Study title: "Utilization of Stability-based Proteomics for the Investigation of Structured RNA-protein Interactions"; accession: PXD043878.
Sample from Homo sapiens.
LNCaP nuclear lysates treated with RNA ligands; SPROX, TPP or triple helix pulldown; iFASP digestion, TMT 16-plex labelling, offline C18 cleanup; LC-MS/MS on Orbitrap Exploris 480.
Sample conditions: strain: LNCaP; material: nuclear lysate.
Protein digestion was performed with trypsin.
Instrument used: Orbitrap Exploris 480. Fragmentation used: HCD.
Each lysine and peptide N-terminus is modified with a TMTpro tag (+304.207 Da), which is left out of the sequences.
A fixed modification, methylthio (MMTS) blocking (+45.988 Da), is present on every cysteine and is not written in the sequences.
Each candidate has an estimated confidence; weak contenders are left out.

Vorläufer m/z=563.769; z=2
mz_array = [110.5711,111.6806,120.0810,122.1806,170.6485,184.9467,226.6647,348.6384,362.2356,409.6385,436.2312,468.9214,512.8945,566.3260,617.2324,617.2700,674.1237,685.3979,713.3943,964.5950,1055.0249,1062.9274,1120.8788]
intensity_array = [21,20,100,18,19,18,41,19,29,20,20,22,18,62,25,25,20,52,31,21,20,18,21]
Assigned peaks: 362.2356 = b1 +G | 566.3260 = b3 +FG | 713.3943 = b4 +F | 685.3979 = a4 | 120.0810 = immonium F
Assignment: GFGFVCF
Confidence: good, 85%
Close rivals: -
Modifications: only the fixed ones
Monoisotopic mass: 1125.5312 Da
Bonds covered: 3 of 6
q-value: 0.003
Peptide ends: one end was not made by the enzyme
Order taken from the database: F2-G3, V5-F7